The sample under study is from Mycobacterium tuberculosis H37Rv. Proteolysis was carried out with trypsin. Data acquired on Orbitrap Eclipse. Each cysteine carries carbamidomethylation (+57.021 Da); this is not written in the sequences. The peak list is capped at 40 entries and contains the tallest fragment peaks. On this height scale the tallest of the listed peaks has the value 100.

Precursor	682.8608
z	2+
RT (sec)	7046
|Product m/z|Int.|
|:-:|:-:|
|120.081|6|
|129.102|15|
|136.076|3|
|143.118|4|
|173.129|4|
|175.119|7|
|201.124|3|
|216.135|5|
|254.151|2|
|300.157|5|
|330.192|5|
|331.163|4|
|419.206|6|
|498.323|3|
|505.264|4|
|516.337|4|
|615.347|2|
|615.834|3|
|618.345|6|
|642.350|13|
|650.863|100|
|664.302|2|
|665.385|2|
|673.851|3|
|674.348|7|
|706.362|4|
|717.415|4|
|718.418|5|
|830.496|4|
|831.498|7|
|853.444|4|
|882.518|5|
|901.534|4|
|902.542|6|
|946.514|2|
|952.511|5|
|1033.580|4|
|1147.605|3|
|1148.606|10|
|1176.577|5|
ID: RFDLM(ox)NGIQVR, 0.60; else another sequence or form, 0.40
Ion assignments: precursor-CH4SO++ 650.863, y1 175.119, precursor-NH3++ 674.348, imm. F 120.081, b3 419.206, y8-CH4SO 882.518, b5-H2O++ 331.163, precursor-H2O++ 673.851, y8 946.514